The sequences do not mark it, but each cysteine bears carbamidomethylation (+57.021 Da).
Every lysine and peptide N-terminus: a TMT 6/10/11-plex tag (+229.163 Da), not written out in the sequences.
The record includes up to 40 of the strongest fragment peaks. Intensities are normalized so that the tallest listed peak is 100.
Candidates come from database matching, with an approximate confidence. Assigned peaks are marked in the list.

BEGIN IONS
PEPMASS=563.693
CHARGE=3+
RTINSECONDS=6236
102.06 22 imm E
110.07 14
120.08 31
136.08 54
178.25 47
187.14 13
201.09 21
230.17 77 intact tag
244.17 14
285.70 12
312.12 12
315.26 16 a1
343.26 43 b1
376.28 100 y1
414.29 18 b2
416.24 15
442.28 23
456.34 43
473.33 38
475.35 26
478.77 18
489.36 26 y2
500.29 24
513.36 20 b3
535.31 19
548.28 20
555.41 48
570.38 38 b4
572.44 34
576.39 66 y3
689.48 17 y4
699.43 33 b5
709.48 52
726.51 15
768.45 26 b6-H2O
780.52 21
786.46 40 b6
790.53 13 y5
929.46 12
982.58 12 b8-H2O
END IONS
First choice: LAVGESITISIK (0.99)
Formula: C71[13C]8H139N15[15N]2O22
Calculated mass: 1688.0490 Da
Backbone bonds with an ion: 11 of 11
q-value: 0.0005
Source protein: Flagellin (Dhaf_4189, B8FTV4)
Position in protein: 229-240
Taxon: Desulfitobacterium hafniense
Precursor neutral mass: 1688.057 Da
Residues whose order the peaks leave open: none

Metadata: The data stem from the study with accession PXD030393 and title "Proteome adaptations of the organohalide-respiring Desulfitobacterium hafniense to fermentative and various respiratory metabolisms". The sample was obtained from Desulfitobacterium hafniense DCB-2. Recorded for this sample: strain: DCB-2; material: cells; extract: OFF-Gel peptide fraction; fraction: 02. Digestion protease: trypsin. Precursors were fragmented using HCD; instrument: Orbitrap Fusion Lumos.